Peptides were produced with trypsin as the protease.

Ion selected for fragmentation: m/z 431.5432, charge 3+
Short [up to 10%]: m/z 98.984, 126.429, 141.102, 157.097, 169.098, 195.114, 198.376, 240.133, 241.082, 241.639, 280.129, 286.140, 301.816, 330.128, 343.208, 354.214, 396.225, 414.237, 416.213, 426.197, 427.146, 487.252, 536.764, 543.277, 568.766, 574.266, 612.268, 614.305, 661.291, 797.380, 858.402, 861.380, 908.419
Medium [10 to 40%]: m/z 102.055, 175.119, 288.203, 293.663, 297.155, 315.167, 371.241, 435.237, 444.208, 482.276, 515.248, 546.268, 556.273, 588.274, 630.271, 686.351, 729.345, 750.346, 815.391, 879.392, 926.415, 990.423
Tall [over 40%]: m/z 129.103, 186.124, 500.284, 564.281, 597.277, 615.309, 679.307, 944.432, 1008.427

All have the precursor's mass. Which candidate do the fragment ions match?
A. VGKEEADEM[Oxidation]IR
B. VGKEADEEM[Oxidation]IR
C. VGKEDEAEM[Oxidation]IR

(A)
A count of matched b and y ions gives 14 for A, 11 for B and 11 for C.

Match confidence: 99%
Fragment ions:
mz,ion
102.055,immonium E
129.103,a2
157.097,b2
175.119,y1
186.124,internal-GK
288.203,y2
297.155,internal-GKE-H2O
315.167,internal-GKE
330.128,internal-EEA
371.241,y3-CH4SO
396.225,b4-H2O
414.237,b4
435.237,y3
444.208,internal-GKEE
500.284,y4-CH4SO
536.764,y9-CH4SO++
543.277,b5
546.268,y4-H2O
564.281,y4
568.766,y9++
588.274,y10-H2O++
597.277,y10++
615.309,y5-CH4SO
661.291,y5-H2O
679.307,y5
686.351,y6-CH4SO
729.345,b7
750.346,y6
815.391,y7-CH4SO
861.380,y7-H2O
879.392,y7
944.432,y8-CH4SO
990.423,y8-H2O
1008.427,y8